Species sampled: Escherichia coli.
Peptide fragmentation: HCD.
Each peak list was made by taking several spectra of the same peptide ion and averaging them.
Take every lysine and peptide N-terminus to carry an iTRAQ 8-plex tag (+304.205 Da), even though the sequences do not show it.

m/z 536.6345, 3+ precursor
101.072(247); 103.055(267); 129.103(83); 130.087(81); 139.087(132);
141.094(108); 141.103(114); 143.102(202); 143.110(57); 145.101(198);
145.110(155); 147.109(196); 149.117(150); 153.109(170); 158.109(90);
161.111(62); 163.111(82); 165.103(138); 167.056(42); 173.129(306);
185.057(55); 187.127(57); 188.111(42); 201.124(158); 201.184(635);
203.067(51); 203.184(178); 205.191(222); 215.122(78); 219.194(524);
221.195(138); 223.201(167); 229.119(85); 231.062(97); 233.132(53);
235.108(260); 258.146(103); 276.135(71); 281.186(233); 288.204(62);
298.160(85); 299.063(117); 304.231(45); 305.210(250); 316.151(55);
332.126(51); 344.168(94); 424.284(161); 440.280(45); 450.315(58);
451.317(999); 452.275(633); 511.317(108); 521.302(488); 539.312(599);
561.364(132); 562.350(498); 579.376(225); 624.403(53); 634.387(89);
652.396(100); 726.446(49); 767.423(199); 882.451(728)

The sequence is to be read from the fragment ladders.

The precursor m/z of 536.6345 at charge 3+ translates to a neutral mass of 1606.882 Da.

y-ion ladder, read starting at the C-terminus, from H2O plus a proton (19.018):
y1 451.317: +432.299 = K(+304.21)
y2 579.376: +128.059 = Q
y3 726.446: +147.070 = F
Intact peptide (MH+) less the final y ion: 881.44 = a gap, left open

b ions: N-terminus first, starting mass one proton (1.007):
b2 539.312: +538.305 = a gap (could be A + Y, or F + S, or H + P, after taking off the terminal +304.21, in either order)
b3 652.396: +113.084 = L/I
b4 767.423: +115.027 = D
b5 882.451: +115.028 = D
MH+ minus water minus the last b ion: 707.43 = a gap, left open

Partial sequence: <538.305>LDDFQK. Mass does not tell L from I, so L stands for either.

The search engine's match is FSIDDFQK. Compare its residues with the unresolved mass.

(+304.21)-FS weighs 538.306, for the gap of 538.305.
The peptide's calculated mass is 1606.882 Da.

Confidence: 0.99
Ion assignments:
101.072: immonium Q
173.129: internal-SI-CO
201.124: internal-SI
203.067: internal-DD-CO
229.119: internal-ID
231.062: internal-DD
276.135: internal-FQ
305.210: tag ion
316.151: internal-SID
424.284: a1
451.317: y1
511.317: a2
521.302: b2-H2O
539.312: b2
561.364: y2-H2O
562.350: y2-NH3
579.376: y2
624.403: a3
634.387: b3-H2O
652.396: b3
726.446: y3
767.423: b4
882.451: b5